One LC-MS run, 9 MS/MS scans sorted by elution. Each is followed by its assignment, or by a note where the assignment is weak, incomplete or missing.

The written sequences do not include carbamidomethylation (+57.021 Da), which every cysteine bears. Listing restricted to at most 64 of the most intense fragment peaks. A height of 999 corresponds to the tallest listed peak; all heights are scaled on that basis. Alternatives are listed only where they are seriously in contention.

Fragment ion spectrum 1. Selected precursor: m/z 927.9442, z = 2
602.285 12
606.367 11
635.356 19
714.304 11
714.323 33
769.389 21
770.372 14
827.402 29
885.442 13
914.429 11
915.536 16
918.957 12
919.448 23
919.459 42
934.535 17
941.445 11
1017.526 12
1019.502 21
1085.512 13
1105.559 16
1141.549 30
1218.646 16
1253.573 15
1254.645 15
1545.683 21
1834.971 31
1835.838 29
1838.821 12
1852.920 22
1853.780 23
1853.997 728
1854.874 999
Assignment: HQ(deam)GYNILSGNPAYQ(deam)YK, probability 70%; or HQGYN(deam)ILSGNPAYQ(deam)YK, probability 15%; or none of these, probability 15%
Matched peaks (first sequence):
602.285 12 y4
606.367 11 ?
635.356 19 ?
714.304 11 ?
714.323 33 b6
769.389 21 ?
770.372 14 y6
827.402 29 b7
885.442 13 ?
914.429 11 b8
915.536 16 ?
918.957 12 ?
919.448 23 ?
919.459 42 ?
934.535 17 ?
941.445 11 y8
1017.526 12 ?
1019.502 21 ?
1085.512 13 b10
1105.559 16 ?
1141.549 30 y10
1218.646 16 ?
1253.573 15 b12
1254.645 15 y11
1545.683 21 b14
1834.971 31 ?
1835.838 29 ?
1838.821 12 ?
1852.920 22 ?
1853.780 23 ?
1853.997 728 ?
1854.874 999 precursor

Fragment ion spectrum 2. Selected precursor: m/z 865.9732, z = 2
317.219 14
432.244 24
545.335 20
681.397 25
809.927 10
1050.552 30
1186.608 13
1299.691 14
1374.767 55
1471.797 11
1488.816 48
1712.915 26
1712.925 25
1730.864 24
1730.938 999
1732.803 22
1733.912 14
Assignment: IENPKVYNLDIN(deam)GLK, probability 90%
Mass error: +3.9 ppm; Residues whose order the peaks leave open: I1-E2, P4-V6, Y7-D10, G13-K15
Matched peaks:
317.219 14 y3
432.244 24 y4
545.335 20 y5
681.397 25 b6
809.927 10 ?
1050.552 30 y9
1186.608 13 b10
1299.691 14 b11
1374.767 55 y12
1471.797 11 y13-NH3
1488.816 48 y13
1712.915 26 ?
1712.925 25 ?
1730.864 24 ?
1730.938 999 precursor
1732.803 22 ?
1733.912 14 ?

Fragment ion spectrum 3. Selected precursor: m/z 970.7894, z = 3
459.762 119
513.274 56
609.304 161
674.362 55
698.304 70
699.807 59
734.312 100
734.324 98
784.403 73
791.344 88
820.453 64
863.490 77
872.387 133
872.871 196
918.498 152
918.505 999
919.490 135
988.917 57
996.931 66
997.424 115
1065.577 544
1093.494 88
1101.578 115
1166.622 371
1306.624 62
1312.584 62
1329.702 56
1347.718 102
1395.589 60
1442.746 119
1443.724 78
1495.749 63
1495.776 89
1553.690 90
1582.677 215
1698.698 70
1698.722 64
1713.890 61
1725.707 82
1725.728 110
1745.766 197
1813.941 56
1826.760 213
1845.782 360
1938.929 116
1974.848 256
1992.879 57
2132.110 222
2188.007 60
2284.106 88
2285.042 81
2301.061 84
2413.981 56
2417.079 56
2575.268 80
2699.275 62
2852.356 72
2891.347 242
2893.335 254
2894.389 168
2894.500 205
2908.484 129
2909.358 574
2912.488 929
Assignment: KNN(deam)GVCIM(ox)DFAEANYTFPVINSNFK, probability 35%; or KNNGVCIM(ox)DFAEAN(deam)YTFPVINSNFK, probability 20%; or KN(deam)NGVCIM(ox)DFAEANYTFPVINSNFK, probability 5%; or none of these, probability 40%
Matched peaks (first sequence):
459.762 119 y8^2
513.274 56 ?
609.304 161 y5
674.362 55 ?
698.304 70 ?
699.807 59 ?
734.312 100 b13^2
734.324 98 ?
784.403 73 ?
791.344 88 b14^2
820.453 64 ?
863.490 77 ?
872.387 133 ?
872.871 196 b15^2
918.498 152 ?
918.505 999 y8
919.490 135 ?
988.917 57 ?
996.931 66 b17^2
997.424 115 ?
1065.577 544 y9
1093.494 88 ?
1101.578 115 ?
1166.622 371 y10
1306.624 62 ?
1312.584 62 ?
1329.702 56 y11
1347.718 102 ?
1395.589 60 ?
1442.746 119 ?
1443.724 78 y12
1495.749 63 ?
1495.776 89 ?
1553.690 90 ?
1582.677 215 ?
1698.698 70 ?
1698.722 64 ?
1713.890 61 ?
1725.707 82 ?
1725.728 110 ?
1745.766 197 ?
1813.941 56 ?
1826.760 213 ?
1845.782 360 b16
1938.929 116 ?
1974.848 256 b17-H2O
1992.879 57 b17
2132.110 222 ?
2188.007 60 ?
2284.106 88 ?
2285.042 81 b20-NH3
2301.061 84 ?
2413.981 56 ?
2417.079 56 ?
2575.268 80 ?
2699.275 62 ?
2852.356 72 ?
2891.347 242 ?
2893.335 254 ?
2894.389 168 ?
2894.500 205 ?
2908.484 129 ?
2909.358 574 ?
2912.488 929 ?

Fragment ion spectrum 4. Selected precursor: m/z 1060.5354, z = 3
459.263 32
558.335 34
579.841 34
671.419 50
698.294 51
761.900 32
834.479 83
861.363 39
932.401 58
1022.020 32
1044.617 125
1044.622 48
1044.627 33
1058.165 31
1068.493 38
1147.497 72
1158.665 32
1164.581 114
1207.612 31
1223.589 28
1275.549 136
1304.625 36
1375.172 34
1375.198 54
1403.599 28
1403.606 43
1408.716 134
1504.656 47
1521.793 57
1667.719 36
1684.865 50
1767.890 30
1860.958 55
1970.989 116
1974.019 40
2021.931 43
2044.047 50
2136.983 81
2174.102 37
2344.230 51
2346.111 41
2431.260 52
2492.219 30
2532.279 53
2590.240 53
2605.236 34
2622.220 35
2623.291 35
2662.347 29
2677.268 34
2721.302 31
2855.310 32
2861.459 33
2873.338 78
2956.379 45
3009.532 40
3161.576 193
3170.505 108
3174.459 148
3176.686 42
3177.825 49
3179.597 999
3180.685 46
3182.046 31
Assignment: GNFLSQ(deam)TSGIEAIKENDSENPIYLVNLGR, probability 55%; or GN(deam)FLSQTSGIEAIKENDSENPIYLVNLGR, probability 30%; or none of these, probability 15%
Matched peaks (first sequence):
459.263 32 y4
558.335 34 y5
579.841 34 y10^2
671.419 50 y6
698.294 51 ?
761.900 32 ?
834.479 83 y7
861.363 39 ?
932.401 58 ?
1022.020 32 ?
1044.617 125 ?
1044.622 48 y9
1044.627 33 ?
1058.165 31 ?
1068.493 38 b20^2
1147.497 72 ?
1158.665 32 y10
1164.581 114 ?
1207.612 31 y22-NH3^2
1223.589 28 ?
1275.549 136 ?
1304.625 36 ?
1375.172 34 ?
1375.198 54 ?
1403.599 28 ?
1403.606 43 ?
1408.716 134 ?
1504.656 47 ?
1521.793 57 ?
1667.719 36 ?
1684.865 50 ?
1767.890 30 ?
1860.958 55 y16
1970.989 116 ?
1974.019 40 y17
2021.931 43 b19
2044.047 50 ?
2136.983 81 ?
2174.102 37 y19
2344.230 51 y21
2346.111 41 b22
2431.260 52 y22
2492.219 30 ?
2532.279 53 y23
2590.240 53 ?
2605.236 34 b24-NH3
2622.220 35 b24
2623.291 35 ?
2662.347 29 ?
2677.268 34 ?
2721.302 31 b25
2855.310 32 ?
2861.459 33 y26
2873.338 78 ?
2956.379 45 ?
3009.532 40 ?
3161.576 193 ?
3170.505 108 ?
3174.459 148 ?
3176.686 42 ?
3177.825 49 ?
3179.597 999 precursor
3180.685 46 ?
3182.046 31 ?

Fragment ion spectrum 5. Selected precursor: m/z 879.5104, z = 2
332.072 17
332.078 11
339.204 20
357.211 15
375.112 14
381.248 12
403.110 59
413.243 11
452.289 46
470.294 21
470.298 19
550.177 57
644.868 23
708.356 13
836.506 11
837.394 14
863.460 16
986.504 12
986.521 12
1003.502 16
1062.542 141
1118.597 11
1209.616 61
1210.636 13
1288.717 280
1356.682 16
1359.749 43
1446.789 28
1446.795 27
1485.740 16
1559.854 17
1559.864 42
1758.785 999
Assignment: VVISAPQ(deam)DIINYVVVK, probability 50%; or VVISAPQDIIN(deam)YVVVK, probability 35%; or none of these, probability 15%
Matched peaks (first sequence):
332.072 17 ?
332.078 11 ?
339.204 20 ?
357.211 15 ?
375.112 14 ?
381.248 12 b4-H2O
403.110 59 ?
413.243 11 ?
452.289 46 b5-H2O
470.294 21 ?
470.298 19 b5
550.177 57 ?
644.868 23 y11^2
708.356 13 ?
836.506 11 ?
837.394 14 ?
863.460 16 ?
986.504 12 ?
986.521 12 ?
1003.502 16 ?
1062.542 141 ?
1118.597 11 ?
1209.616 61 ?
1210.636 13 ?
1288.717 280 y11
1356.682 16 ?
1359.749 43 y12
1446.789 28 y13
1446.795 27 ?
1485.740 16 ?
1559.854 17 ?
1559.864 42 y14
1758.785 999 ?

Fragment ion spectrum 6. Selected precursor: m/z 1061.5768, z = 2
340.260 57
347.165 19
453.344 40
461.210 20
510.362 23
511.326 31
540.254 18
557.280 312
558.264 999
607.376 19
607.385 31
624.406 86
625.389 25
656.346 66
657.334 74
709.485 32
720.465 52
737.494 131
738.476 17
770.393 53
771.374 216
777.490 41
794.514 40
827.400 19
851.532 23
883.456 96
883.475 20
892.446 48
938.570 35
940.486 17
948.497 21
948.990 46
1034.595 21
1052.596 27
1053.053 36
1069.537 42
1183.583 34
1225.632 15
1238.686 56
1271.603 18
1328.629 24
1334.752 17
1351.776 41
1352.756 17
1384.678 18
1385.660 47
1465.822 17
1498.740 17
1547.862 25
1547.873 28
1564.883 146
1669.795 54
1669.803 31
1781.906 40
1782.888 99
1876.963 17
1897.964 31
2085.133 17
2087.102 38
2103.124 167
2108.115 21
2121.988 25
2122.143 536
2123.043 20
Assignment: IIILGNLGGSNWINVPNN(deam)GR, probability 90%
Mass error: +2.8 ppm; Residues whose order the peaks leave open: N18-R20
Matched peaks:
340.260 57 b3
347.165 19 y3
453.344 40 b4
461.210 20 y4
510.362 23 b5
511.326 31 ?
540.254 18 ?
557.280 312 ?
558.264 999 y5
607.376 19 ?
607.385 31 b6-NH3
624.406 86 b6
625.389 25 ?
656.346 66 ?
657.334 74 y6
709.485 32 ?
720.465 52 b7-NH3
737.494 131 b7
738.476 17 ?
770.393 53 ?
771.374 216 y7
777.490 41 b8-NH3
794.514 40 b8
827.400 19 ?
851.532 23 b9
883.456 96 ?
883.475 20 ?
892.446 48 ?
938.570 35 b10
940.486 17 ?
948.497 21 y18^2
948.990 46 y18^2 13C
1034.595 21 b11-H2O
1052.596 27 b11
1053.053 36 precursor-NH3^2
1069.537 42 ?
1183.583 34 ?
1225.632 15 ?
1238.686 56 b12
1271.603 18 y11
1328.629 24 y12
1334.752 17 b13-NH3
1351.776 41 b13
1352.756 17 ?
1384.678 18 ?
1385.660 47 y13
1465.822 17 b14
1498.740 17 y14
1547.862 25 b15-NH3
1547.873 28 ?
1564.883 146 b15
1669.795 54 ?
1669.803 31 y16
1781.906 40 ?
1782.888 99 y17
1876.963 17 ?
1897.964 31 ?
2085.133 17 ?
2087.102 38 ?
2103.124 167 ?
2108.115 21 ?
2121.988 25 ?
2122.143 536 precursor
2123.043 20 ?

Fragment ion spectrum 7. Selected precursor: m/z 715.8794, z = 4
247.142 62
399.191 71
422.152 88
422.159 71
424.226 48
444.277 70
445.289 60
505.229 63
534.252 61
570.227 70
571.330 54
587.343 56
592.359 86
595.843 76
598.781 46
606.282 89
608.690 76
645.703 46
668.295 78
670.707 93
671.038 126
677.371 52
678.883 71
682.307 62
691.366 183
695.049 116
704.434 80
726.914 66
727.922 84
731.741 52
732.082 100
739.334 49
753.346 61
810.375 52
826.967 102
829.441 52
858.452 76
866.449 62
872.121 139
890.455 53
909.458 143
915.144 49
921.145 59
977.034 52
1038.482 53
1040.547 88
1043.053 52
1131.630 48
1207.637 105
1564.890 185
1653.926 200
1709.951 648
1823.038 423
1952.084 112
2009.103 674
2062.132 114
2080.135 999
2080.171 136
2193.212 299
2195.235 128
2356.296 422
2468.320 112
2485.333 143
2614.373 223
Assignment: VFEEYLAGELGSLVYKDN(deam)KIFPSIK, probability 90%
Mass error: -2.1 ppm; Residues whose order the peaks leave open: S12-L13, K16-K19, I20-F21, P22-K25
Matched peaks:
247.142 62 b2
399.191 71 ?
422.152 88 ?
422.159 71 EEY internal
424.226 48 ?
444.277 70 y4
445.289 60 ?
505.229 63 b4
534.252 61 ?
570.227 70 ?
571.330 54 ?
587.343 56 ?
592.359 86 ?
595.843 76 y10^2
598.781 46 ?
606.282 89 ?
608.690 76 ?
645.703 46 ?
668.295 78 b5
670.707 93 ?
671.038 126 ?
677.371 52 y11^2
678.883 71 ?
682.307 62 ?
691.366 183 ?
695.049 116 ?
704.434 80 y6
726.914 66 y12^2
727.922 84 ?
731.741 52 y20^3
732.082 100 y20^3 13C
739.334 49 ?
753.346 61 ?
810.375 52 ?
826.967 102 y14^2
829.441 52 ?
858.452 76 ?
866.449 62 ?
872.121 139 y23^3
890.455 53 ?
909.458 143 ?
915.144 49 ?
921.145 59 y24^3
977.034 52 ?
1038.482 53 b9
1040.547 88 ?
1043.053 52 ?
1131.630 48 ?
1207.637 105 ?
1564.890 185 ?
1653.926 200 ?
1709.951 648 y15
1823.038 423 y16
1952.084 112 y17
2009.103 674 y18
2062.132 114 y19-H2O
2080.135 999 y19
2080.171 136 ?
2193.212 299 y20
2195.235 128 ?
2356.296 422 y21
2468.320 112 y22-NH3
2485.333 143 y22
2614.373 223 y23

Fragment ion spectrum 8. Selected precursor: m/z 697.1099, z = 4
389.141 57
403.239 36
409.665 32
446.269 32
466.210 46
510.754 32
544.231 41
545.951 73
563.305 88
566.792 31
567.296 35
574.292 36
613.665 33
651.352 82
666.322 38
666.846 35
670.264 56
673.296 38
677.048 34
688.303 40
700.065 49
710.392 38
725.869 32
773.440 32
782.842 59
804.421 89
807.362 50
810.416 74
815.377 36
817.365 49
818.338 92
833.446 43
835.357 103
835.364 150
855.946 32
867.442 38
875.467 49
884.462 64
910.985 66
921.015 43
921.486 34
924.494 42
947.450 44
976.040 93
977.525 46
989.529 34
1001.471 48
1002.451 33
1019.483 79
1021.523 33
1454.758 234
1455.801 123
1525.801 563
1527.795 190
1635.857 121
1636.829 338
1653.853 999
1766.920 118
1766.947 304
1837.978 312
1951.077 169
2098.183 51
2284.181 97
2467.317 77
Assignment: WDSLGEFLALQASLEHLAQ(deam)TQGNKK, probability 50%; or WDSLGEFLALQASLEHLAQTQ(deam)GNKK, probability 45%
Matched peaks (first sequence):
389.141 57 b3
403.239 36 ?
409.665 32 ?
446.269 32 y4
466.210 46 ?
510.754 32 ?
544.231 41 ?
545.951 73 ?
563.305 88 y10^2
566.792 31 ?
567.296 35 ?
574.292 36 ?
613.665 33 ?
651.352 82 ?
666.322 38 ?
666.846 35 ?
670.264 56 ?
673.296 38 ?
677.048 34 ?
688.303 40 b6
700.065 49 ?
710.392 38 ?
725.869 32 ?
773.440 32 ?
782.842 59 ?
804.421 89 y7
807.362 50 ?
810.416 74 ?
815.377 36 ?
817.365 49 b7-H2O
818.338 92 ?
833.446 43 ?
835.357 103 ?
835.364 150 b7
855.946 32 ?
867.442 38 ?
875.467 49 y8
884.462 64 ?
910.985 66 y17-NH3^2
921.015 43 ?
921.486 34 ?
924.494 42 ?
947.450 44 ?
976.040 93 y18^2
977.525 46 ?
989.529 34 ?
1001.471 48 b9-H2O
1002.451 33 ?
1019.483 79 b9
1021.523 33 ?
1454.758 234 y13
1455.801 123 ?
1525.801 563 y14
1527.795 190 ?
1635.857 121 y15-H2O
1636.829 338 y15-NH3
1653.853 999 y15
1766.920 118 ?
1766.947 304 y16
1837.978 312 y17
1951.077 169 y18
2098.183 51 ?
2284.181 97 y21
2467.317 77 y23-NH3

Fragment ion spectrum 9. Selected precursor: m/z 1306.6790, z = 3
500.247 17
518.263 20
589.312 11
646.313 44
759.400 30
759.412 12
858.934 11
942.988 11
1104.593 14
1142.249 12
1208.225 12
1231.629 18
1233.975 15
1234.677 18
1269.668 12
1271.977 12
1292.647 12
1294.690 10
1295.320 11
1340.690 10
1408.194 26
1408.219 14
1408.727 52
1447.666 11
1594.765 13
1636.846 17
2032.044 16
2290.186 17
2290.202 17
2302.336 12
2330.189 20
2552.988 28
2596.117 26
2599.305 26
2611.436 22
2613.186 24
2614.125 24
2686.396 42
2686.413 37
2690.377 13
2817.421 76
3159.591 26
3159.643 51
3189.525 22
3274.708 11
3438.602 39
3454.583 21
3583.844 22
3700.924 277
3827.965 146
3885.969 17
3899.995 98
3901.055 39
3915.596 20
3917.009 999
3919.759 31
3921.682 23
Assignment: RVLNALQ(deam)QNIANYEQQFGEIKEVEPFVLGASNVQA, probability 15%; or RVLNALQQ(deam)NIANYEQQFGEIKEVEPFVLGASNVQA, probability 15%; or RVLNALQQN(deam)IANYEQQFGEIKEVEPFVLGASNVQA, probability 15%; or RVLN(deam)ALQQNIANYEQQFGEIKEVEPFVLGASNVQA, probability 15%; or none of these, probability 40%
Matched peaks (first sequence):
500.247 17 y5-H2O
518.263 20 y5
589.312 11 ?
646.313 44 y7
759.400 30 y8
759.412 12 ?
858.934 11 ?
942.988 11 b16^2
1104.593 14 ?
1142.249 12 ?
1208.225 12 ?
1231.629 18 y12
1233.975 15 ?
1234.677 18 ?
1269.668 12 ?
1271.977 12 ?
1292.647 12 ?
1294.690 10 b22^2
1295.320 11 ?
1340.690 10 ?
1408.194 26 ?
1408.219 14 ?
1408.727 52 b24^2
1447.666 11 ?
1594.765 13 ?
1636.846 17 b28^2
2032.044 16 b17
2290.186 17 y21
2290.202 17 ?
2302.336 12 ?
2330.189 20 ?
2552.988 28 ?
2596.117 26 ?
2599.305 26 ?
2611.436 22 ?
2613.186 24 ?
2614.125 24 ?
2686.396 42 ?
2686.413 37 ?
2690.377 13 ?
2817.421 76 ?
3159.591 26 b27
3159.643 51 ?
3189.525 22 ?
3274.708 11 ?
3438.602 39 ?
3454.583 21 ?
3583.844 22 b32-H2O
3700.924 277 b33
3827.965 146 ?
3885.969 17 ?
3899.995 98 ?
3901.055 39 ?
3915.596 20 ?
3917.009 999 ?
3919.759 31 ?
3921.682 23 ?

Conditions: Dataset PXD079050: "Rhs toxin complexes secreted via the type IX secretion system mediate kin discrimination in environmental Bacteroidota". Species sampled: Chryseobacterium nematophagum. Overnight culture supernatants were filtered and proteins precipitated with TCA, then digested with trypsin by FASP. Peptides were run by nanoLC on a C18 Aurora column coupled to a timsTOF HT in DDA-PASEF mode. Experimental condition: material: culture supernatant (secreted proteins); genotype: wild type; time: overnight culture; extract: TCA precipitation. The proteins were cleaved with trypsin. The data come from timsTOF HT.